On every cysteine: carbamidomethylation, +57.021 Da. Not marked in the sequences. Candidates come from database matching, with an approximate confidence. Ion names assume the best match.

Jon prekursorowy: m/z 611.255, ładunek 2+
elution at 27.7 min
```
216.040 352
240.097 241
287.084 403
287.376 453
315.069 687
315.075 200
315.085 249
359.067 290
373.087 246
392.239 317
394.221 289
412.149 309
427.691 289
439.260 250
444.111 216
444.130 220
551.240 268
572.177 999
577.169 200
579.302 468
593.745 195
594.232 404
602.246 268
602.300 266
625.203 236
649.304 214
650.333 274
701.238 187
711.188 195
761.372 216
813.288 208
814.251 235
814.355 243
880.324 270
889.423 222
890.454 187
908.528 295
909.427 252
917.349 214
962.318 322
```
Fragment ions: {"y5": 579.302, "y6 +A": 650.333, "b2 +AY[+79.9663]": 315.075, "b4 +EQ": 572.177, "b8": 962.318, "y7-NH3": 761.372, "y8-H2O": 889.423, "b5-H2O": 625.203, "b7-NH3": 814.251, "a2": 287.084, "parent-H2O++": 602.246}
Ranking:
1. AY[+79.9663]EQAGMMLK (99%)
Mods: phosphorylation on Y2; Chemical formula: C49H81N12O18PS2; Monoisotopic mass: 1220.4971 Da; Intensity explained: 32%; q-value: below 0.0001; Observed mass: 1220.495 Da

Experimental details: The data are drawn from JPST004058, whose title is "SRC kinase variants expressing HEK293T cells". The sample is from Homo sapiens. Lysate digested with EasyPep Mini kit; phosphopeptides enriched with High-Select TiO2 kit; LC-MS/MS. The sample: strain: HEK293T; material: cell lysate; extract: TiO2 phosphopeptide enrichment. For digestion, trypsin was used.